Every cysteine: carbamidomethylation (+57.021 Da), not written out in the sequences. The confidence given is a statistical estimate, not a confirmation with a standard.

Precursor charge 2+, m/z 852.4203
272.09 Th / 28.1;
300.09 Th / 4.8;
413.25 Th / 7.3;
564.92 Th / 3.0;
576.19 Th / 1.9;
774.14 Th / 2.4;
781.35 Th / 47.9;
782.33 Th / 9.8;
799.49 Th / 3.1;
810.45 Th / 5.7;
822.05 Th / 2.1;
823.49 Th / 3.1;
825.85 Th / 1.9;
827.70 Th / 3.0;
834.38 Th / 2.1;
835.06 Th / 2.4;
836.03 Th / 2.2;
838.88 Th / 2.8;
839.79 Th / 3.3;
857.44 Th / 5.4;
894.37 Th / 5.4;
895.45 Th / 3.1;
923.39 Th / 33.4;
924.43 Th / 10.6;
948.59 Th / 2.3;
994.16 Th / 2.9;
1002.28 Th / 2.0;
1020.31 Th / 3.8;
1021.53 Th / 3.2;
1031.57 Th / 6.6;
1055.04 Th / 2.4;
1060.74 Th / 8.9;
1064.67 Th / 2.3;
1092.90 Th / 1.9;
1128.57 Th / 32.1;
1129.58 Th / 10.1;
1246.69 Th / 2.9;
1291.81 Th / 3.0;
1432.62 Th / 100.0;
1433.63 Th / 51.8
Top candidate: [Formyl]-EAALYPHLPPEADPR, probability 85% or anything else, probability 15%
Formula: C77H114N20O24
Theoretical neutral mass: 1702.8315 Da
Error: -3.2 ppm
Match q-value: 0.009
Neutral mass: 1702.826 Da
Stretches of unproven order: P10-E11, A12-D13, P14-R15
Annotation: 272.09 [y2 or a3], 300.09 [b3], 413.25 [b4], 564.92 [y10^2+], 576.19 [b5], 774.14 [y14^2+], 781.35 [y7], 782.33 [y7 M+1], 810.45 [b7], 894.37 [y8], 923.39 [b8], 924.43 [b8 M+1], 1020.31 [b9], 1031.57 [y9], 1128.57 [y10], 1129.58 [y10 M+1], 1246.69 [b11], 1291.81 [y11], 1432.62 [b13], 1433.63 [b13 M+1]

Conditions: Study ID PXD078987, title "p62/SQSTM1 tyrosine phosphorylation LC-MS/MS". The sample derives from Homo sapiens. The study identifies tyrosine phosphorylation sites on p62/SQSTM1 introduced by the kinase Lck. Flag-p62 was co-expressed in HEK293T cells with either wild-type Lck or a kinase-dead Lck mutant (K273R), immunoprecipitated, and gel bands were analysed by LC-MS/MS. Enzyme: trypsin. Note that the data were acquired on LTQ Orbitrap Elite with CID fragmentation. The fragment scans are low resolution (about ±0.5 m/z).